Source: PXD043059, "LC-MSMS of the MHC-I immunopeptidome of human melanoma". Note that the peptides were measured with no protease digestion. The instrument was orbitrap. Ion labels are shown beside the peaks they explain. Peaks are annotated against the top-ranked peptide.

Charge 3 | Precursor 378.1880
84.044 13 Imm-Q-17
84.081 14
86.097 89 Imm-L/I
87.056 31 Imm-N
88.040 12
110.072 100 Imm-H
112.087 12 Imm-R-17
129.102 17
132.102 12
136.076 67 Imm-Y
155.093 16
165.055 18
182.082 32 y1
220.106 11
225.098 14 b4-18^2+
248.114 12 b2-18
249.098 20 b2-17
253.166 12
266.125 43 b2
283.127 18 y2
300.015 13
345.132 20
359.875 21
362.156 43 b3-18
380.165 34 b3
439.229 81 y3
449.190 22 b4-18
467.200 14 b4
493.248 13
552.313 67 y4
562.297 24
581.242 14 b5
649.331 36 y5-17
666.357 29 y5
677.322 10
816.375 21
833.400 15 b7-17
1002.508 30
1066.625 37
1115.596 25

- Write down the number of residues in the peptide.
  Peptide length = 9 residues.

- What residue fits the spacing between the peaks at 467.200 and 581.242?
  Difference 114.042, in line with asparagine (N) (residue mass 114.043).

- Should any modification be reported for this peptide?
  None to report.

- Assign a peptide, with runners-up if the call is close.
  {"HQNSNIRTY": 0.99}

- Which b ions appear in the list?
  b2, b3, b4 and b5.

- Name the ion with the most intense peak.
  What appears at m/z 110.072 is Imm-H, namely the immonium ion of histidine.